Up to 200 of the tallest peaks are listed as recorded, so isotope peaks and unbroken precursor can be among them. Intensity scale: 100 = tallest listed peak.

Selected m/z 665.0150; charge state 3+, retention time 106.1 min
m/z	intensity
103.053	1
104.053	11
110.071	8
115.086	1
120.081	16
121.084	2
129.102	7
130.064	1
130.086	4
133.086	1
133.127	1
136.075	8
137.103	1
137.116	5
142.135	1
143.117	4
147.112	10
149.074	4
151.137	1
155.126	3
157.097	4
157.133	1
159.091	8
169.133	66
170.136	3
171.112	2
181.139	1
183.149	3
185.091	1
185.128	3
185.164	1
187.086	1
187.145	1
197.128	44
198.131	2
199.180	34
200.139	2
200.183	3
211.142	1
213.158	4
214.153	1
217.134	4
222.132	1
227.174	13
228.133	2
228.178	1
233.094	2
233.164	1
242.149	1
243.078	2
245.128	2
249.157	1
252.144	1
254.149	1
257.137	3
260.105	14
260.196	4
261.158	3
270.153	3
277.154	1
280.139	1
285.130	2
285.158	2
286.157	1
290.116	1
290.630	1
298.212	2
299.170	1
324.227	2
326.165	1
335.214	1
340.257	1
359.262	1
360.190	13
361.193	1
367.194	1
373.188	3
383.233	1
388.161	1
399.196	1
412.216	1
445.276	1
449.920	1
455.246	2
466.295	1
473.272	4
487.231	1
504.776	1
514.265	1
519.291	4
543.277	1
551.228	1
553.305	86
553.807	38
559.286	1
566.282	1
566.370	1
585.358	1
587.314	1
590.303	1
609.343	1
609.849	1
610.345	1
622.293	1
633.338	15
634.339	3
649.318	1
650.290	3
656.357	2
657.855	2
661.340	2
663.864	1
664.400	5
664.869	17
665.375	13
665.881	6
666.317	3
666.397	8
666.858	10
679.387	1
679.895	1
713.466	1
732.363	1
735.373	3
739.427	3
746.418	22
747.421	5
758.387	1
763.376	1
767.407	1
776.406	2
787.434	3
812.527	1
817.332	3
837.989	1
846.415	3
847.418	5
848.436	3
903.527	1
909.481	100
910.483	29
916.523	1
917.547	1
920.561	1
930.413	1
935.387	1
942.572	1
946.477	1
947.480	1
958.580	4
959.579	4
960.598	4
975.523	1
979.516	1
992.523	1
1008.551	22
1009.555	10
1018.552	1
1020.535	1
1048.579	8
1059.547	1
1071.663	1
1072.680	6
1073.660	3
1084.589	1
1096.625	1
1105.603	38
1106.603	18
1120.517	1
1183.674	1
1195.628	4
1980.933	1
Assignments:
ion	m/z
y1+	147.112
y2+	260.196
y3+	359.262
y4+	519.291
y5+	633.338
y6+	746.418
y7+	909.481
y7++	455.246
y8+	1008.551
y8++	504.776
y9+	1105.603
y9++	553.305
y1-H2O+	129.102
y1-NH3+	130.086
internal-PV-CO	169.133
internal-LP-CO	183.149
internal-VL-CO	185.164
internal-PV	197.128
internal-LL-CO	199.180
internal-LN-CO	200.139
internal-LP	211.142
internal-VL	213.158
internal-LL	227.174
internal-LN	228.133
internal-YL-CO	249.157
internal-C(cam)V	260.105
internal-YL	277.154
internal-LLP	324.227
internal-PVY	360.190
internal-C(cam)VL	373.188
internal-LNC(cam)	388.161
internal-LPVY	473.272
internal-LNC(cam)V	487.231
internal-YLNC(cam)	551.228
internal-PVYLN	587.314
Imm-M	104.053
Imm-Y	136.075
internal-PV-CO M+1	170.136
internal-PV M+1	198.131
internal-LL-CO M+1	200.183
internal-LL M+1	228.178
internal-PVY M+1	361.193
y9++ M+1	553.807
y5+ M+1	634.339
y6+ M+1	747.421
y7+ M+1	910.483
y8+ M+1	1009.555
y9+ M+1	1106.603
Sequence: PEC(cam)M(ox)KLLPVYLNC(cam)VLK
Conf.: 98%
Next best: none
Mods: carbamidomethylation on C3, oxidation on M4 and carbamidomethylation on C13
Theoretical neutral mass: 1992.0246 Da
Matched intensity: 69%
Species: Homo sapiens
Measured neutral mass: 1992.023 Da
Residues whose order the peaks leave open: P1-L7

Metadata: Source species: Homo sapiens. Recorded for this sample: material: cultured cells; method: SILAC triplex (light, medium, heavy), Q Exactive HCD DDA; mixed cell types: embryonic stem cells, embryonic stem cell-derived MSC, bone marrow-derived MSC; extract: cytosolic protein fraction; fraction: 12. Ions fragmented via HCD.